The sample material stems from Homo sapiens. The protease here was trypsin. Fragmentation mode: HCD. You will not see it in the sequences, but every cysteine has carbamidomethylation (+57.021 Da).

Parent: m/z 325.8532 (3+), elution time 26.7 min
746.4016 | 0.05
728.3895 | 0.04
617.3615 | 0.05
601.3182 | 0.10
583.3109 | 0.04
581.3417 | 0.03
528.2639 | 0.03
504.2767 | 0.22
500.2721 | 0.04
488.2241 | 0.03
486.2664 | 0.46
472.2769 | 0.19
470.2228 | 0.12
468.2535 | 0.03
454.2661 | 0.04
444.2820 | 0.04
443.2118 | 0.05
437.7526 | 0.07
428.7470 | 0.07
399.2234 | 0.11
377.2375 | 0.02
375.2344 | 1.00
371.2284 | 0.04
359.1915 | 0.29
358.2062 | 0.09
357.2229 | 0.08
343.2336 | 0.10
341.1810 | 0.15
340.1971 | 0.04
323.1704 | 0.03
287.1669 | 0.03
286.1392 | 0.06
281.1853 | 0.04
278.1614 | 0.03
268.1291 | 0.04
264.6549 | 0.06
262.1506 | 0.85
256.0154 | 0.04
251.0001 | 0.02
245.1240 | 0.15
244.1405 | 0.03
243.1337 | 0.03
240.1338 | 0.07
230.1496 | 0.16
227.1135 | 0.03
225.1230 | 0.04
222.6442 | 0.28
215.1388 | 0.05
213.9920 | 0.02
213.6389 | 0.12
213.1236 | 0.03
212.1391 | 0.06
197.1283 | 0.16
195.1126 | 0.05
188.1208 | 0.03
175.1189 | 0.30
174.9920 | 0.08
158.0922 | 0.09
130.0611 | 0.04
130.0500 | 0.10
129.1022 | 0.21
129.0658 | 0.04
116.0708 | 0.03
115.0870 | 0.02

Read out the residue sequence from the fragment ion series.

The precursor ion at m/z 325.8532 carries charge 3+, so its neutral mass is 974.538 Da.

y ions in order from the C-terminus, measured from water plus a proton (19.018):
y1 175.1189: +156.1011 = R
y2 262.1506: +87.0317 = S
y3 375.2344: +113.0838 = L/I
y4 504.2767: +129.0423 = E
y5 617.3615: +113.0848 = L/I
y6 746.4016: +129.0401 = E
Subtract the last y ion from the whole peptide (MH+): 229.14 = a mass that would fit K + T

From the N-terminus, the b series, with one proton (1.007) as its origin:
b2 230.1496: +229.1423 = a mass that would fit K + T
b3 359.1915: +129.0419 = E
b4 472.2769: +113.0854 = L/I
b5 601.3182: +129.0413 = E
MH+ minus water minus the last b ion: 356.22 = residues not identified by this step

Together the steps give [gap 229.1423]ELELSR, with each open stretch written as its mass. L is written for L/I.

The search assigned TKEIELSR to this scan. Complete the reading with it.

Gap 229.1423 -> TK (229.143)
The whole peptide comes to 974.540 Da, against 974.538 measured.

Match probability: 99%
Matched peaks:
- y1, 175.1189
- y2, 262.1506
- y3, 375.2344
- y3^2, 188.1208
- y4, 504.2767
- y5, 617.3615
- y6, 746.4016
- y7^2, 437.7526
- b2, 230.1496
- b3, 359.1915
- b4, 472.2769
- b5, 601.3182
- y1-NH3, 158.0922
- y2-H2O, 244.1405
- y2-NH3, 245.1240
- y3-H2O, 357.2229
- y3-NH3, 358.2062
- y4-H2O, 486.2664
- y6-H2O, 728.3895
- y7-H2O^2, 428.7470
- b2-H2O, 212.1391
- b2-NH3, 213.1236
- b3-H2O, 341.1810
- b4-H2O, 454.2661
- b5-H2O, 583.3109
- a4, 444.2820
- int. EI-CO, 215.1388
- int. EI-H2O, 225.1230
- int. EI, 243.1337
- int. KEI, 371.2284
- int. KEIE, 500.2721